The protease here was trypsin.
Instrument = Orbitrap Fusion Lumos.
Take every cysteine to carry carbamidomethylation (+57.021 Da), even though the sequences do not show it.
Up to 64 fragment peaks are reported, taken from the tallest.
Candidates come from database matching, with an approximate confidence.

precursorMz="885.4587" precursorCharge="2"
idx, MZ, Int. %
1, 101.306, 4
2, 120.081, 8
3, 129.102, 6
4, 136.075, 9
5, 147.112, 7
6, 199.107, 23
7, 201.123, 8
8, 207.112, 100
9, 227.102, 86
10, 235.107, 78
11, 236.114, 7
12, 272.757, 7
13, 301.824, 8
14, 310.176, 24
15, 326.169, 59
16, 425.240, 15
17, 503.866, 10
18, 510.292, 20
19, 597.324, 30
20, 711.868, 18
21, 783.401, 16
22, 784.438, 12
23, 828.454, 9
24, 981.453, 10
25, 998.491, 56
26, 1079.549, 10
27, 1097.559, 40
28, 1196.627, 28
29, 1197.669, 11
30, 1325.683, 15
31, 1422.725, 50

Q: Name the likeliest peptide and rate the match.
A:
1. SFLPEVVNTWSSIYK | firm, 99%

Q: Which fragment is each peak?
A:
y1	147.112
y2	310.176
y4	510.292
y5	597.324
y6	783.401
y8	998.491
y9	1097.559
y10	1196.627
y11	1325.683
y12	1422.725
y12++	711.868
b2	235.107
y1-H2O	129.102
y9-H2O	1079.549
a2	207.112
internal-PE-CO	199.107
internal-SI	201.123
internal-PE	227.102
internal-PEV	326.169
internal-PEVV	425.240
immonium F	120.081
immonium Y	136.075

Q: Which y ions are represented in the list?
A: y1, y2, y4, y5, y6, y8, y9, y10, y11 and y12.

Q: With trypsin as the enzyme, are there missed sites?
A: It has none.

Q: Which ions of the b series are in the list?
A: b2.